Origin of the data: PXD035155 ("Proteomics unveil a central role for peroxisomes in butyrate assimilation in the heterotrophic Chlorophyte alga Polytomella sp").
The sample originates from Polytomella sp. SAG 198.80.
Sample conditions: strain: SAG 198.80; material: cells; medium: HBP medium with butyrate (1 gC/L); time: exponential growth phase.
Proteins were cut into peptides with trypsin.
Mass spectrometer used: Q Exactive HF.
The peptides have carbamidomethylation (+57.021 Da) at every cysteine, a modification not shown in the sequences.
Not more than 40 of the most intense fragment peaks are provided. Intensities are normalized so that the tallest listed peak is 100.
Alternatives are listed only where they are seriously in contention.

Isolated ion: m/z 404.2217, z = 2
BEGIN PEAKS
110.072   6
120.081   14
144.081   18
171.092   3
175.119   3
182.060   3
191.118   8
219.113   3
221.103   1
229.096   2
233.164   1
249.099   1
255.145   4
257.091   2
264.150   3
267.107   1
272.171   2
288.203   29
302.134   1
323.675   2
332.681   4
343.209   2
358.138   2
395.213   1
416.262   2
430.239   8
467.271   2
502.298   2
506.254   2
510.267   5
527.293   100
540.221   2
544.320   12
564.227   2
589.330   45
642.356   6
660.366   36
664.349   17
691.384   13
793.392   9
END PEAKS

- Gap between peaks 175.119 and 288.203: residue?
  Here the gap is 113.084, a match for leucine or isoleucine (L/I) with its residue mass of 113.084.

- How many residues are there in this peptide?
  It has 7 residues.

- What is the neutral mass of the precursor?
  806.429 Da = 2 × (m/z − 1.00728).

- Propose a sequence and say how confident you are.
  FASVDIR (very high)

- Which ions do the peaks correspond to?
  Imm-F 120.081 | y1 175.119 | a2 191.118 | b2 219.113 | y2 288.203 | int. SVD 302.134 | parent-H2O++ 395.213 | y4 502.298 | y5 589.330 | y6-H2O 642.356 | y6 660.366

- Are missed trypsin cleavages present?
  No, none.

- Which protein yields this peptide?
  Small ribosomal subunit protein uS9c (PPAR00522_LOCUS15566, A0A6U0XC29, Polytomella parva), residues 64 to 70 (other genes whose proteins hold it: 1).